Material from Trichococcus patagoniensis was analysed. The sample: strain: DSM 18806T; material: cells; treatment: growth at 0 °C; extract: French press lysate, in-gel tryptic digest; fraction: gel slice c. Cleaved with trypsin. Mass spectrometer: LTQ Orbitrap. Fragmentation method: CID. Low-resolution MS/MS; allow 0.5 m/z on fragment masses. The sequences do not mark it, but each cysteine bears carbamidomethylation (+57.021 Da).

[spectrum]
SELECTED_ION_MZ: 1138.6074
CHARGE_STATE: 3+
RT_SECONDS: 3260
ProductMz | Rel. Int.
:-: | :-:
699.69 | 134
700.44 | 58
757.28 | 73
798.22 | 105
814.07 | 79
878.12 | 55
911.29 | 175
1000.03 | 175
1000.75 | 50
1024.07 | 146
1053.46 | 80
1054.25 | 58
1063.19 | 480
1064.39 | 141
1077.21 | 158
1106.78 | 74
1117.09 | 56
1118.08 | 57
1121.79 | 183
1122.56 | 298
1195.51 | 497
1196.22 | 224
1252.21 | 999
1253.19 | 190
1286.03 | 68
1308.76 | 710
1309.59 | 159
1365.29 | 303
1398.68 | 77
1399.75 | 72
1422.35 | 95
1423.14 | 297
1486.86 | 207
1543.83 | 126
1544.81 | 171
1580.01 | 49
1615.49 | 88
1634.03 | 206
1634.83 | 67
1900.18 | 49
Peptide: ALAADQDIILM(ox)DEPFGALDPITRDSLQELVK (0.90)
Mods: oxidation on M11 | Elemental formula: C150H245N37O51S | Source protein: Quaternary amine transport ATP-binding protein (C8U37_106125, A0A2T5IMD6) | Taxon: Trichococcus patagoniensis | Stretches of unproven order: A1-L2, A4-D5, D12-E13, P14-F15, G16-A17, P20-V30
Fragment matches: y12 1398.68; y12++ 699.69; y13++ 757.28; y14++ 814.07; y16++ 878.12; y18++ 1000.03; y20++ 1122.56; y21++ 1195.51; y22++ 1252.21; y23++ 1308.76; y24++ 1365.29; y25++ 1423.14; y26++ 1486.86; y28++ 1580.01; y28+++ 1053.46; y29++ 1615.49; y29+++ 1077.21; b8 798.22; b9 911.29; b30++ 1634.03